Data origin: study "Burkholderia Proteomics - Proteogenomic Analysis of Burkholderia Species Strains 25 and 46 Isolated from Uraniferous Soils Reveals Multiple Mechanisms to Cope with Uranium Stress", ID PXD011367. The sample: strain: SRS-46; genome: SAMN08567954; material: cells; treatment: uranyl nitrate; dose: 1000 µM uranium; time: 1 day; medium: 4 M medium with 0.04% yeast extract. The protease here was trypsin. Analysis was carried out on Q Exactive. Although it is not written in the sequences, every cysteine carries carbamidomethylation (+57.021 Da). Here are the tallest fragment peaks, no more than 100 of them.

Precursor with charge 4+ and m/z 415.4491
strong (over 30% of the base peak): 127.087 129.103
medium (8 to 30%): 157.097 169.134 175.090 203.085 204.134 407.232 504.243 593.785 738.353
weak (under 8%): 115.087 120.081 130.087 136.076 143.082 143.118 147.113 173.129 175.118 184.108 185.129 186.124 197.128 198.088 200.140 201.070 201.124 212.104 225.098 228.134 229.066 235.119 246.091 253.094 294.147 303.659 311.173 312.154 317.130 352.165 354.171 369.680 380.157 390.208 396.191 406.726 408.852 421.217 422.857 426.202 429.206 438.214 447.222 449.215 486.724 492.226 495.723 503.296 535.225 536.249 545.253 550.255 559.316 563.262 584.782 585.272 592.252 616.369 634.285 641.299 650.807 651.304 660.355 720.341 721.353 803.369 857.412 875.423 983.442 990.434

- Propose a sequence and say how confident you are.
  GVAMNPVDHPHGGGEGK (0.99)

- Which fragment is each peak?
  a2 = 129.103; y1-NH3 = 130.087; y1 = 147.113; b2 = 157.097; internal-PV-CO = 169.134; internal-AM-CO = 175.090; internal-NP-CO = 184.108; y2-H2O = 186.124; internal-PV = 197.128; a3 = 200.140; internal-AM = 203.085; y2 = 204.134; internal-NP = 212.104; internal-DH-CO = 225.098; b3 = 228.134; internal-HP = 235.119; internal-MN = 246.091; internal-DH = 253.094; internal-NPV = 311.173; y7-H2O++ = 312.154; internal-AMN = 317.130; internal-VDH = 352.165; y8++ = 369.680; y12+++ = 396.191; internal-NPVD = 426.202; y5-H2O = 429.206; y9++ = 438.214; y5 = 447.222; internal-PVDH = 449.215; y10-H2O++ = 486.724; y10++ = 495.723; y6 = 504.243; internal-PHGGGE = 535.225; y11-H2O++ = 536.249; y11++ = 545.253; y12-H2O++ = 584.782; y12-NH3++ = 585.272; y12++ = 593.785; y7 = 641.299; y13++ = 650.807; y13++ isotope = 651.304; y8-H2O = 720.341; y8 = 738.353; y9-H2O = 857.412; y9 = 875.423; y10 = 990.434

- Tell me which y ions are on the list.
  y1, y2, y5, y6, y7, y8, y9, y10, y11, y12 and y13.

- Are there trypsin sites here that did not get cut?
  No.